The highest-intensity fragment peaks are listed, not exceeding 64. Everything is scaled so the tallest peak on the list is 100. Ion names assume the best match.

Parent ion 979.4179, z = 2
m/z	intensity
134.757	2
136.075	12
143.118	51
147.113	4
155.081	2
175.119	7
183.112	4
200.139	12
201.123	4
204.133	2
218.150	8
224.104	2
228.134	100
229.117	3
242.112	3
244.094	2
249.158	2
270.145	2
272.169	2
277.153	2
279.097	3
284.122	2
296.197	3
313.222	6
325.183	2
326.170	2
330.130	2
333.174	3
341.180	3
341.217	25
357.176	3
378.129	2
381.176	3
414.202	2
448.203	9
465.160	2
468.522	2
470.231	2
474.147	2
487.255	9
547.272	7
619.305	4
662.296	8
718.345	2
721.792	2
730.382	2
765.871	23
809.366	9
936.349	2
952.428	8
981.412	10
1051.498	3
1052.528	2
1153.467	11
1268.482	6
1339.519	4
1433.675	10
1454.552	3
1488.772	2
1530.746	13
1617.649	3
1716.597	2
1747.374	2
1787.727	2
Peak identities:
ion	m/z
b2	228.134
a1	143.118
b3	341.217
a2	200.139
imm. Y	136.075
y11	1153.467
y9	981.412
y7	809.366
y4	448.203
y2	218.150
y6	662.296
y5	547.272
y12	1268.482
a3	313.222
y13	1339.519
y2-NH3	201.123
b5	619.305
y1	147.113
y3	333.174
y14	1454.552
YD internal	279.097
DVD internal	330.130
IY internal	277.153
YDAD internal	465.160
ADG internal	244.094
y17	1787.727
IY-CO internal	249.158
DFD internal	378.129
Rank 1: (+57.02)-LGIYDADGDGDFDVDDAK (high, 90%)
Elemental formula: C83H120N20O35
Calculated monoisotopic mass: 1956.8225 Da
Mass error: -0.6 ppm
Share of listed intensity explained: 69%
Bonds covered: 15 of 17
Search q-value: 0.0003
Source protein: Aspartyl/asparaginyl beta-hydroxylase (ASPH, Q12797)

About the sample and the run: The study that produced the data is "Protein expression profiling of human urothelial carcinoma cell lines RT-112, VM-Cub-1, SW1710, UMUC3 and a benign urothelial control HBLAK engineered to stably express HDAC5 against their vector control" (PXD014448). Sampled organism(s): Homo sapiens. Experimental condition: strain: RT-112; material: cultured cells; genotype: HDAC5 overexpression (lentiviral); health: urothelial carcinoma; medium: DMEM GlutaMAX with 10% fetal calf serum. The digesting enzyme was trypsin. Data were collected with HCD fragmentation on Q Exactive.